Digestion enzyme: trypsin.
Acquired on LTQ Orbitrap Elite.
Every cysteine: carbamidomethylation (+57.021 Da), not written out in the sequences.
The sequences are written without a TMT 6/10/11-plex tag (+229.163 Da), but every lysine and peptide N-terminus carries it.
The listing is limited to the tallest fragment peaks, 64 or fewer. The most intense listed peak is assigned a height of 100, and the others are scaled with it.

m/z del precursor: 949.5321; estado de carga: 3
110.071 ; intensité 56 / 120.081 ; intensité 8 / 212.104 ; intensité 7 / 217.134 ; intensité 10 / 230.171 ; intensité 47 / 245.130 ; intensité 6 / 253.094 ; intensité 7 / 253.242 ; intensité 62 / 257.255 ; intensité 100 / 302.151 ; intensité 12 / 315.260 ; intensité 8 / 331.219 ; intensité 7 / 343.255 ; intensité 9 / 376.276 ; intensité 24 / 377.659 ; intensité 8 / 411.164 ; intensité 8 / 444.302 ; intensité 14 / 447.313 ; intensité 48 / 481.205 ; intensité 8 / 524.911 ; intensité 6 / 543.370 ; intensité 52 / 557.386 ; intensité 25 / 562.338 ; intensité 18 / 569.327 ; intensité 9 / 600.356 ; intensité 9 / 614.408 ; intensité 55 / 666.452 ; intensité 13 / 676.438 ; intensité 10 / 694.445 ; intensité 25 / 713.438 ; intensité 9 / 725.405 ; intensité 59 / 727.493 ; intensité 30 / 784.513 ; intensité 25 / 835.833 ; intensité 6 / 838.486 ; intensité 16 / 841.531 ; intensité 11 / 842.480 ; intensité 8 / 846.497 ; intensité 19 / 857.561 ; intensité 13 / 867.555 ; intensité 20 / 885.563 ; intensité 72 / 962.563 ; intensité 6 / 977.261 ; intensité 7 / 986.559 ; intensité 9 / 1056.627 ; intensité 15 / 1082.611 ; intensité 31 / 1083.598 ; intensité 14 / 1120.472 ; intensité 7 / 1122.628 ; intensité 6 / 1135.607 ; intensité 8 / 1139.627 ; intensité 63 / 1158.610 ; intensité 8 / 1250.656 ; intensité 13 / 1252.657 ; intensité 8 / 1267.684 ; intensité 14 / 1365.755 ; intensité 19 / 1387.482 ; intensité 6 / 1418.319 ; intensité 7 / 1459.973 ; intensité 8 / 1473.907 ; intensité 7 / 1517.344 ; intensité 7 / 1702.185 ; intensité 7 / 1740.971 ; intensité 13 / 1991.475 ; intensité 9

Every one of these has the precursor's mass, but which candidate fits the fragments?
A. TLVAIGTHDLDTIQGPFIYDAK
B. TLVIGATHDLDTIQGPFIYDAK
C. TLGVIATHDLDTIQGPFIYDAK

A, sequence TLVAIGTHDLDTIQGPFIYDAK.

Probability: 99%
Fragment ions: 376.276 y1+, 447.313 y2+, 562.338 y3+, 725.405 y4+, 838.486 y5+, 1082.611 y7+, 1139.627 y8+, 1267.684 y9+, 331.219 b1+, 444.302 b2+, 543.370 b3+, 614.408 b4+, 727.493 b5+, 784.513 b6+, 885.563 b7+, 569.327 b9++, 1365.755 b11+, 1250.656 y9-NH3+, 867.555 b7-H2O+, 857.561 a7+, 217.134 int PF-CO, 245.130 int PF, 253.094 int HD, 302.151 int GPF, 411.164 int GTHD, 481.205 int HDLD, 110.071 imm. H, 120.081 imm. F, 230.171 whole tag